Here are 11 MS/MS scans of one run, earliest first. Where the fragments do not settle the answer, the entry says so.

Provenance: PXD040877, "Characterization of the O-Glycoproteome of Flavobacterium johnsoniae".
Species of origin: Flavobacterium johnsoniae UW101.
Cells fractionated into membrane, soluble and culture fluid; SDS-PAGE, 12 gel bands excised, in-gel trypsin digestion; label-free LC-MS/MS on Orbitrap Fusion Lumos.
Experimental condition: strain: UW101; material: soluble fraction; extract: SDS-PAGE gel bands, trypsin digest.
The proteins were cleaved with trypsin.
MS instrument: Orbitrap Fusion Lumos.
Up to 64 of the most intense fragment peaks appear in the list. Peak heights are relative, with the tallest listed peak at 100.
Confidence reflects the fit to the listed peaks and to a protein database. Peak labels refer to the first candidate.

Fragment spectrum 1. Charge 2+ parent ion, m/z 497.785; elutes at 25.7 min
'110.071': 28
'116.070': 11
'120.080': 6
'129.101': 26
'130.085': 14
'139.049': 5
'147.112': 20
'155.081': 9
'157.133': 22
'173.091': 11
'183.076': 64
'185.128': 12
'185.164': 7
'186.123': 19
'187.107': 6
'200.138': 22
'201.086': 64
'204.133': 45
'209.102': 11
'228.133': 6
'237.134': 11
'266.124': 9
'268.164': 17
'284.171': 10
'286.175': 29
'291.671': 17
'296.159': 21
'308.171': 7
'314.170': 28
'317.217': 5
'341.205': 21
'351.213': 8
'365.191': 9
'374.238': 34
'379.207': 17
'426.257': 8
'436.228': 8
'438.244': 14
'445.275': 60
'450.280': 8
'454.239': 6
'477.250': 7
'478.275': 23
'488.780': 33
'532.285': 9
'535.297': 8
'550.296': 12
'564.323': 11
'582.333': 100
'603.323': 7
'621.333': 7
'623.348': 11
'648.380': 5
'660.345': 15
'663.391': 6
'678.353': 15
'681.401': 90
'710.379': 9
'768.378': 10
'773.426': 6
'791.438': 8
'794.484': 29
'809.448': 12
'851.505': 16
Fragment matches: [(147.112, "y(1) +K"), (204.133, "y(2) +G"), (317.217, "y(3) +I"), (374.238, "y(4) +G"), (445.275, "y(5) +A"), (582.333, "y(6) +H"), (291.671, "y(6)²⁺"), (681.401, "y(7) +V"), (341.205, "y(7)²⁺"), (794.484, "y(8) +I"), (851.505, "y(9) +G"), (426.257, "y(9)²⁺"), (201.086, "b(2) +[Acetyl]-TG"), (314.170, "b(3) +I"), (550.296, "b(5) +VH"), (621.333, "b(6) +A"), (678.353, "b(7) +G"), (791.438, "b(8) +I"), (129.101, "y(1)-H2O"), (130.085, "y(1)-NH3"), (186.123, "y(2)-H2O"), (187.107, "y(2)-NH3"), (183.076, "b(2)-H2O"), (296.159, "b(3)-H2O"), (532.285, "b(5)-H2O"), (603.323, "b(6)-H2O"), (660.345, "b(7)-H2O"), (773.426, "b(8)-H2O"), (116.070, "a(1)"), (173.091, "a(2)"), (286.175, "a(3)"), (488.780, "precursor-H2O²⁺"), (209.102, "int(HA)"), (228.133, "int(GIG)"), (237.134, "int(VH)"), (266.124, "int(HAG)"), (308.171, "int(VHA)"), (365.191, "int(VHAG)"), (379.207, "int(HAGI)"), (110.071, "H immonium")]
Possible identities: {"[Acetyl]-TGIVHAGIGK": "90%"}
Backbone bonds with an ion: 9 of 9 | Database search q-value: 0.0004

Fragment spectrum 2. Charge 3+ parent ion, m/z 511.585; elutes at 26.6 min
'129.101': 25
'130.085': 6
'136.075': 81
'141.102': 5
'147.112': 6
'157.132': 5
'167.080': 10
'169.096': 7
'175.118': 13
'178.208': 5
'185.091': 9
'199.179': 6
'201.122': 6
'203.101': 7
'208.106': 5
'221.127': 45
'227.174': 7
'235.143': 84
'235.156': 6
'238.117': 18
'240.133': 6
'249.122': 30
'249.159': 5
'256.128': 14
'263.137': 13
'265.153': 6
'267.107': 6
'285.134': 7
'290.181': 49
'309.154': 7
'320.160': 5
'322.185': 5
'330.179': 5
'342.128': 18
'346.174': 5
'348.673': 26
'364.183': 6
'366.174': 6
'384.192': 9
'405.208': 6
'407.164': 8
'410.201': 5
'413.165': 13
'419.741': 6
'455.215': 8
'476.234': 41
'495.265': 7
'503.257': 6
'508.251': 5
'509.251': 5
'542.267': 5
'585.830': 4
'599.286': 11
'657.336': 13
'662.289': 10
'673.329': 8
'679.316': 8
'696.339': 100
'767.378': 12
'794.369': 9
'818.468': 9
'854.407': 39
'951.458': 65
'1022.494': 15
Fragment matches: [(290.181, "y(2) +SR[Dimethyl]"), (405.208, "y(3) +D"), (542.267, "y(4) +H"), (599.286, "y(5) +G"), (696.339, "y(6) +P"), (348.673, "y(6)²⁺"), (767.378, "y(7) +A"), (384.192, "y(7)²⁺"), (854.407, "y(8) +S"), (951.458, "y(9) +P"), (476.234, "y(9)²⁺"), (1022.494, "y(10) +A"), (263.137, "b(2) +YV"), (364.183, "b(3) +T"), (679.316, "y(6)-NH3"), (346.174, "b(3)-H2O"), (235.143, "a(2)"), (141.102, "int(AP-CO)"), (167.080, "int(PS-H2O)"), (169.096, "int(AP)"), (185.091, "int(PS)"), (201.122, "int(VT)"), (221.127, "int(TF-CO)"), (238.117, "int(APS-H2O)"), (249.122, "int(TF)"), (256.128, "int(APS)"), (320.160, "int(TFA)"), (407.164, "int(PGHD)"), (410.201, "int(PSAPG)"), (136.075, "Y immonium")]
Possible identities: {"YVTFAPSAPGHDSR[Dimethyl]": "45%"}

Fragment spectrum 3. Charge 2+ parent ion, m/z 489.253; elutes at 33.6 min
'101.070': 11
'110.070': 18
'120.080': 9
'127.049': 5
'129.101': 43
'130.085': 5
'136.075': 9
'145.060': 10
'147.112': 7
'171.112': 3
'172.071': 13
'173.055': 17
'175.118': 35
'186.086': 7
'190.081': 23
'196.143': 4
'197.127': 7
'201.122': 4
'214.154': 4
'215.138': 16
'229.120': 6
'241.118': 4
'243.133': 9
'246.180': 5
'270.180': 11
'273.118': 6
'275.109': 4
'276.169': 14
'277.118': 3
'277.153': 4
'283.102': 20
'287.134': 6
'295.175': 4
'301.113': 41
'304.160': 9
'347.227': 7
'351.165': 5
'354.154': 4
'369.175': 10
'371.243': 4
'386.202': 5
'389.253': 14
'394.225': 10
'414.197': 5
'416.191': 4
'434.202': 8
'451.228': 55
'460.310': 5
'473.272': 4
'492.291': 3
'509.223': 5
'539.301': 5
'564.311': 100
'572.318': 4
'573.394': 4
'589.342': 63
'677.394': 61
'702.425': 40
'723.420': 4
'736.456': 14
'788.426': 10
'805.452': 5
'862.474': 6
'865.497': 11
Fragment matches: [(175.118, "y(1) +R"), (304.160, "y(2) +E"), (451.228, "y(3) +F"), (564.311, "y(4) +I"), (677.394, "y(5) +I"), (805.452, "y(6) +Q"), (862.474, "y(7) +G"), (173.055, "b(2) +N[Deamidated]G"), (301.113, "b(3) +Q"), (414.197, "b(4) +I"), (287.134, "y(2)-NH3"), (434.202, "y(3)-NH3"), (788.426, "y(6)-NH3"), (394.225, "y(6)-H2O²⁺"), (283.102, "b(3)-H2O"), (145.060, "a(2)"), (273.118, "a(3)"), (386.202, "a(4)"), (186.086, "int(GQ)"), (277.118, "int(FE)"), (101.070, "Q immonium"), (120.080, "F immonium")]
Possible identities: {"N[Deamidated]GQIIFER": "99%"}
Backbone bonds with an ion: 7 of 7 | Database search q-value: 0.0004

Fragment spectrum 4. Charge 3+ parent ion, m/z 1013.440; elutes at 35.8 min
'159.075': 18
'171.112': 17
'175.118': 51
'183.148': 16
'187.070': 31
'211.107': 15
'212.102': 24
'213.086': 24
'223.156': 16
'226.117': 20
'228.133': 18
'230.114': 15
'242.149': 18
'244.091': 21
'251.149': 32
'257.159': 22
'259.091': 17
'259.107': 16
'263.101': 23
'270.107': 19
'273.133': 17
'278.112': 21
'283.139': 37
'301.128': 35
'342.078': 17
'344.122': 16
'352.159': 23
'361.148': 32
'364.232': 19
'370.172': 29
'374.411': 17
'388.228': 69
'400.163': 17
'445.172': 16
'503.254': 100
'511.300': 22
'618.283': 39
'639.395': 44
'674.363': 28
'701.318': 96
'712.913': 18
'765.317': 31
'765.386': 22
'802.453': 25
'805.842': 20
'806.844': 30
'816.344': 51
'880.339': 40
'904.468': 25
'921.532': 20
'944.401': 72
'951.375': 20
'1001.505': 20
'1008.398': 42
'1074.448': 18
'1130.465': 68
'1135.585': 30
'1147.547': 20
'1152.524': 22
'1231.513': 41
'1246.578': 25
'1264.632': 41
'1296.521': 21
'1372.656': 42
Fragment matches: [(175.118, "y(1) +R"), (388.228, "y(3) +NV"), (503.254, "y(4) +D"), (618.283, "y(5) +D"), (765.317, "y(6) +M[Oxidation]"), (880.339, "y(7) +D"), (951.375, "y(8) +A"), (1008.398, "y(9) +G"), (639.395, "b(5)"), (802.453, "b(6) +Y"), (1135.585, "b(9) +FGE"), (1264.632, "b(10) +E"), (257.159, "y(2)-NH3"), (301.128, "y(5)-NH3²⁺"), (701.318, "y(6)-CH4SO"), (816.344, "y(7)-CH4SO"), (944.401, "y(9)-CH4SO"), (1130.465, "y(11)-CH4SO"), (1231.513, "y(12)-CH4SO"), (244.091, "int(GEG)"), (364.232, "int(LLH)"), (511.300, "int(FLLH)")]
Possible identities: {"KFLLHYFGEEFDSETGEGADM[Oxidation]DDNVR with an M+1 precursor": "90%"}
Backbone bonds with an ion: 12 of 25 | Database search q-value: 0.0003

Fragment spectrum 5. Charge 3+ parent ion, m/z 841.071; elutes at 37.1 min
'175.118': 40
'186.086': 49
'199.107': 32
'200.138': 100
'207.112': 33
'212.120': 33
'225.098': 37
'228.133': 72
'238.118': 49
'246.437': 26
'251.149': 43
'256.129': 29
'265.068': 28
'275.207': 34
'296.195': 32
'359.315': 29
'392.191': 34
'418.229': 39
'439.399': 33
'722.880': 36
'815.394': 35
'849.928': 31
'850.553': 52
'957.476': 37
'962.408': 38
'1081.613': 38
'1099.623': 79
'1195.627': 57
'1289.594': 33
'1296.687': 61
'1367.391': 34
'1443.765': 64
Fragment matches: [(175.118, "y(1) +R"), (850.553, "y(7)"), (1195.627, "y(10) +N[Deamidated]DD"), (1296.687, "y(11) +T"), (1443.765, "y(12) +F"), (957.476, "y(18)²⁺"), (228.133, "b(2) +NL"), (200.138, "a(2)"), (186.086, "int(GGA)")]
Possible identities: {"NLGC[Carbamidomethyl]YGDGGAIFTN[Deamidated]DDKLAHIIR": "80%"}

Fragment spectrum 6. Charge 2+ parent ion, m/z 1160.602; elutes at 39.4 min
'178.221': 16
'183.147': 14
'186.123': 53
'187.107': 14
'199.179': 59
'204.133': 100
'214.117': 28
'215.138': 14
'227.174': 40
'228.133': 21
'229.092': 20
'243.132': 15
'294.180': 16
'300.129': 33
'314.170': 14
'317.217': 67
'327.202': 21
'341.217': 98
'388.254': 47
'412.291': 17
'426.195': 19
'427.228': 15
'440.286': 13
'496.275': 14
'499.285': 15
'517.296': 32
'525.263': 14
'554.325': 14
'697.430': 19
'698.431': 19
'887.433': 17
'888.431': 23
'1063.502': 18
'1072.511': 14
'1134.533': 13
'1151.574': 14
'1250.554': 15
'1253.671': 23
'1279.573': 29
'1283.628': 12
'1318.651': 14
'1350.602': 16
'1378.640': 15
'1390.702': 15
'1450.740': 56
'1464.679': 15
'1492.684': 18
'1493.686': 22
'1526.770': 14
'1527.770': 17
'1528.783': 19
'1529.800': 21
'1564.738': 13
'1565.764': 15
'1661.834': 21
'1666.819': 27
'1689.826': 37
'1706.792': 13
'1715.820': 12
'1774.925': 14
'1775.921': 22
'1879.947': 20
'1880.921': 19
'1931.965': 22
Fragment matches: [(204.133, "y(2) +GK"), (317.217, "y(3) +L"), (388.254, "y(4) +A"), (517.296, "y(5) +E"), (1450.740, "y(13)"), (1565.764, "y(14) +D"), (1666.819, "y(15) +T"), (1879.947, "y(17) +NV"), (227.174, "b(2) +LI"), (341.217, "b(3) +N"), (440.286, "b(4) +V"), (554.325, "b(5) +N"), (1253.671, "b(11)"), (1526.770, "b(14) +ESG"), (1689.826, "b(15) +Y"), (1931.965, "b(17) +IE"), (186.123, "y(2)-H2O"), (187.107, "y(2)-NH3"), (499.285, "y(5)-H2O"), (525.263, "y(10)-NH3²⁺"), (199.179, "a(2)"), (412.291, "a(4)"), (1661.834, "a(15)"), (214.117, "int(NV)"), (215.138, "int(IE-CO)"), (228.133, "int(IN)"), (243.132, "int(IE)"), (314.170, "int(IEA)"), (327.202, "int(INV)"), (427.228, "int(NVNV)"), (1527.770, "b(14)+i"), (1528.783, "b(14)+2i")]
Possible identities: {"LINVNVTDIRDESGYIEALGK with an M+1 precursor": "99%"}
Backbone bonds with an ion: 14 of 20 | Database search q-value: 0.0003

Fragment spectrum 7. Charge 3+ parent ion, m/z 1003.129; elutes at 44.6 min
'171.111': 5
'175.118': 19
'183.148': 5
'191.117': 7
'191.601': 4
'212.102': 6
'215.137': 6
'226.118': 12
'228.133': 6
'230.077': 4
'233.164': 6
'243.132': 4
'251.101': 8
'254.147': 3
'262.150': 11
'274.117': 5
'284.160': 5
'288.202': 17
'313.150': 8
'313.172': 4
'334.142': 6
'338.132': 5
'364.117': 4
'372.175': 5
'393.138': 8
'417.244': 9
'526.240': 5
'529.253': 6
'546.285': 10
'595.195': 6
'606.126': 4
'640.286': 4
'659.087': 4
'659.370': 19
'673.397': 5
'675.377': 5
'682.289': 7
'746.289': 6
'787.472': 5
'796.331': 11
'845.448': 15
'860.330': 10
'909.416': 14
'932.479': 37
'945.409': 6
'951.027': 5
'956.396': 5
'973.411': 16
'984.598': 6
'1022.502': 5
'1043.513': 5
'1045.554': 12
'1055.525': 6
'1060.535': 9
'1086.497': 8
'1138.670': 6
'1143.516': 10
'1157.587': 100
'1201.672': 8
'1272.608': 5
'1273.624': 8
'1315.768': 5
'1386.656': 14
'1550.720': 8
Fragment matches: [(175.118, "y(1) +R"), (288.202, "y(2) +I"), (417.244, "y(3) +E"), (546.285, "y(4) +E"), (659.370, "y(5) +L"), (845.448, "y(6) +W"), (932.479, "y(7) +S"), (1060.535, "y(8) +Q"), (1157.587, "y(9) +P"), (1272.608, "y(10) +D"), (1386.656, "y(11) +N"), (746.289, "b(6)"), (860.330, "b(7) +N"), (973.411, "b(8) +L"), (1086.497, "b(9) +I"), (1143.516, "b(10) +G"), (529.253, "y(4)-NH3"), (1043.513, "y(8)-NH3"), (682.289, "b(6)-CH4SO"), (796.331, "b(7)-CH4SO"), (909.416, "b(8)-CH4SO"), (956.396, "b(8)-NH3"), (1022.502, "b(9)-CH4SO"), (191.117, "a(2)"), (171.111, "int(IG)"), (215.137, "int(LE-CO)"), (226.118, "int(PQ)"), (228.133, "int(NL)"), (230.077, "int(ND)"), (243.132, "int(LE)"), (274.117, "int(SW)"), (313.150, "int(PQS)"), (372.175, "int(LEE)"), (393.138, "int(N[Deamidated]YN)")]
Possible identities: {"AFDM[Oxidation]HQNLIGLSN[Deamidated]YNDPQSWLEEIR": "80%"}

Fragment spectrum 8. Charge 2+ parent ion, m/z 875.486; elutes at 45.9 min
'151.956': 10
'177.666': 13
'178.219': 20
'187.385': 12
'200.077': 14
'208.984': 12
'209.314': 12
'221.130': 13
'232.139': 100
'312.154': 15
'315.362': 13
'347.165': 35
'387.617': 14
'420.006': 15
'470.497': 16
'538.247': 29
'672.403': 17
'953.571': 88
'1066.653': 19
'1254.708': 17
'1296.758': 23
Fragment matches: [(232.139, "y(2) +GR"), (347.165, "y(3) +N[Deamidated]"), (672.403, "y(6) +ILV"), (953.571, "y(9) +PLA"), (1066.653, "y(10) +I"), (538.247, "b(5)-H2O")]
Possible identities: {"EPIDTQIPLAILVN[Deamidated]GR": "90%"}
Backbone bonds with an ion: 5 of 15 | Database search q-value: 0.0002

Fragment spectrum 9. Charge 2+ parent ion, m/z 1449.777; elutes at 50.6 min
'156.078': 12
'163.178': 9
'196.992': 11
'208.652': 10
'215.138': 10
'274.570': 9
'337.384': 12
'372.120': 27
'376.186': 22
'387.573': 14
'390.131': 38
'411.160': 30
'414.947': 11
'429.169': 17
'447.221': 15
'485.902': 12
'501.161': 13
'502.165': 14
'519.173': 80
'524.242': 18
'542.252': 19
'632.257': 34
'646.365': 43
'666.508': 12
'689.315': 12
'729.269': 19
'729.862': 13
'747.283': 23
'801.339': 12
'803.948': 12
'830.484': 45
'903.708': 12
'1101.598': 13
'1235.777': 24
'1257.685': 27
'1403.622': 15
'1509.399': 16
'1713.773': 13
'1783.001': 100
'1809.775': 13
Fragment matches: nothing assigned
Possible identities: unidentified

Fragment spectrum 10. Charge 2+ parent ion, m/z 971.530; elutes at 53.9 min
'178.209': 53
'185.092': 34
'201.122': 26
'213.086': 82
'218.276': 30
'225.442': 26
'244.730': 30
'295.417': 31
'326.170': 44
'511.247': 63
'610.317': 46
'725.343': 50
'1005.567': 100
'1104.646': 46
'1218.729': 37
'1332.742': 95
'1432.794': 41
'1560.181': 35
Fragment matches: [(1005.567, "y(9)"), (1104.646, "y(10) +V"), (1332.742, "y(12) +DL"), (213.086, "b(2) +[Delta:H(2)C(2)]-AD"), (326.170, "b(3) +L"), (511.247, "b(5) +GQ"), (610.317, "b(6) +V"), (725.343, "b(7) +D"), (185.092, "a(2)"), (201.122, "int(SL)")]
Possible identities: {"[Delta:H(2)C(2)]-ADLGQVDLVIYSLASPVR": "40%"}

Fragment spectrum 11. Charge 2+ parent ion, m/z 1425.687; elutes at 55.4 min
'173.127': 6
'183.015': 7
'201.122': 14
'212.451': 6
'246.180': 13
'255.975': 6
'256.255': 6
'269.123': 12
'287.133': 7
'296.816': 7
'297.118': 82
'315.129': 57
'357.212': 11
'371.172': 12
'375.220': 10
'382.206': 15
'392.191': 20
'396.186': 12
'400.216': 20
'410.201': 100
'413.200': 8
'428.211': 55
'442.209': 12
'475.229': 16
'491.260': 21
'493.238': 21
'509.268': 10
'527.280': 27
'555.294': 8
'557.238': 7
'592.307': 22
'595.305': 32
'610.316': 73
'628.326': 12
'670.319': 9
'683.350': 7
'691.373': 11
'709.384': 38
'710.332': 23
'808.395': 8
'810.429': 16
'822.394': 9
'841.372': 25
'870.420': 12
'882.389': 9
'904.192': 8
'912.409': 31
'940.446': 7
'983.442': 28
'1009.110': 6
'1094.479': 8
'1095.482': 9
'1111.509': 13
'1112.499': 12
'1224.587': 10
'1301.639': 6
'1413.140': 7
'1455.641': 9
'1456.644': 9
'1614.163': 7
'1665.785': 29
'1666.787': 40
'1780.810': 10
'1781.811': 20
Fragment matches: [(246.180, "y(2) +VK"), (375.220, "y(3) +E"), (595.305, "y(5) +GY"), (710.332, "y(6) +D"), (841.372, "y(7) +M"), (912.409, "y(8) +A"), (983.442, "y(9) +A"), (1111.509, "y(10) +Q"), (1224.587, "y(11) +L"), (1455.641, "y(13) +C[Carbamidomethyl]A"), (1665.785, "y(15) +PI"), (1780.810, "y(16) +D"), (315.129, "b(4)"), (428.211, "b(5) +I"), (527.280, "b(6) +V"), (628.326, "b(7) +T"), (357.212, "y(3)-H2O"), (1094.479, "y(10)-NH3"), (882.389, "y(16)-NH3²⁺"), (297.118, "b(4)-H2O"), (410.201, "b(5)-H2O"), (509.268, "b(6)-H2O"), (610.316, "b(7)-H2O"), (709.384, "b(8)-H2O"), (810.429, "b(9)-H2O"), (287.133, "a(4)"), (400.216, "a(5)"), (173.127, "int(SI-CO)"), (201.122, "int(SI)"), (371.172, "int(PIC[Carbamidomethyl])"), (442.209, "int(PIC[Carbamidomethyl]A)"), (555.294, "int(PIC[Carbamidomethyl]AL)"), (683.350, "int(PIC[Carbamidomethyl]ALQ)"), (1095.482, "y(10)-NH3+i"), (1456.644, "y(13)+i"), (1666.787, "y(15)+i"), (1781.811, "y(16)+i")]
Possible identities: {"[Acetyl]-GAGSIVTVTEIDPIC[Carbamidomethyl]ALQAAMDGYEVK": "90%"}
Backbone bonds with an ion: 16 of 26 | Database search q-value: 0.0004